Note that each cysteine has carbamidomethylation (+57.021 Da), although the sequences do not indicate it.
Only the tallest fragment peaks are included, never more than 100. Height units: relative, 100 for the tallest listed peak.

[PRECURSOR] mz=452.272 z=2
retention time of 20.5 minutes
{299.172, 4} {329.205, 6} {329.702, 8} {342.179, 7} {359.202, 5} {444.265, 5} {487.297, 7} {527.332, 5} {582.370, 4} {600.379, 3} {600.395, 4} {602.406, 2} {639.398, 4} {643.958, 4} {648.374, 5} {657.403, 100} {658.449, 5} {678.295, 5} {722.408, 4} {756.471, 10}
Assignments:
- 329.205: y6^2+
- 342.179: y3-17
- 359.202: y3
- 487.297: y4
- 527.332: b5-18
- 582.370: y5-18
- 600.379: y5
- 639.398: y6-18
- 657.403: y6
- 756.471: y7
Best hit: FVGLKPSR
Probability: 99%
Mods: none | Elemental formula: C42H70N12O10 | Monoisotopic mass: 902.5338 Da | Bond coverage: 5 of 7 | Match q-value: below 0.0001 | Precursor neutral mass: 902.529 Da

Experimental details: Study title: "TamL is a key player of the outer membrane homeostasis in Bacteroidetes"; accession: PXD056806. Biological source: Flavobacterium johnsoniae. Experimental condition: medium: CYE medium. Proteolytic enzyme: trypsin. Recorded on timsTOF Pro.